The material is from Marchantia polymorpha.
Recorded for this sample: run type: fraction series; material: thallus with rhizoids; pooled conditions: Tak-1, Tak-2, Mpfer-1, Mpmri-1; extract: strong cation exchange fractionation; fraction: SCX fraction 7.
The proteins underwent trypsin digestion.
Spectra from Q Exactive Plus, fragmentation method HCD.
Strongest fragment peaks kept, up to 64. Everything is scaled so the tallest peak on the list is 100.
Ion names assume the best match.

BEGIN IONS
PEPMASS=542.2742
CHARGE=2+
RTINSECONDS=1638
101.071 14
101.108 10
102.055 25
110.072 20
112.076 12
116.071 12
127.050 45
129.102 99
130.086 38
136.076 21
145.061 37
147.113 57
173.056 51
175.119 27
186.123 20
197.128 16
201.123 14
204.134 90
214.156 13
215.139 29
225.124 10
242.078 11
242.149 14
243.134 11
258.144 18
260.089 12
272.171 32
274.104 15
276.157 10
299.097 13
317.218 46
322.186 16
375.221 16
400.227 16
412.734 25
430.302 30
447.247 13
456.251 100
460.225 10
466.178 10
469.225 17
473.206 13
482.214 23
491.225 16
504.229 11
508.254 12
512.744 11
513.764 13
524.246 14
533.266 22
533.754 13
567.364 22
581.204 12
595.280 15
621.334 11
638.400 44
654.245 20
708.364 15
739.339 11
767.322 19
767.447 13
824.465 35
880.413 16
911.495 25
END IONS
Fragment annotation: 147.113 is y1 | 204.134 is y2 | 317.218 is y3 | 430.302 is y4 | 567.364 is y5 | 638.400 is y6 | 767.447 is y7 | 824.465 is y8 | 412.734 is y8(2+) | 911.495 is y9 | 456.251 is y9(2+) | 513.764 is y10(2+) | 173.056 is b2 | 260.089 is b3 | 654.245 is b7 | 767.322 is b8 | 880.413 is b9 | 469.225 is b10(2+) | 129.102 is y1-18 | 130.086 is y1-17 | 186.123 is y2-18 | 375.221 is y7-18(2+) | 447.247 is y9-18(2+) | 242.078 is b3-18 | 299.097 is b4-18 | 145.061 is a2 | 739.339 is a8 | 533.266 is prec-18(2+) | 533.754 is prec-17(2+) | 274.104 is int. SGE | 322.186 is int. AHL | 101.108 is immonium K | 102.055 is immonium E | 110.072 is immonium H
Likeliest peptide: GDSGEAHLLGK 0.99
Modifications: none; Calculated mass: 1082.5356 Da; Error: -1.7 ppm; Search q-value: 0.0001; Protein's organism: Marchantia polymorpha; Stretches of unproven order: none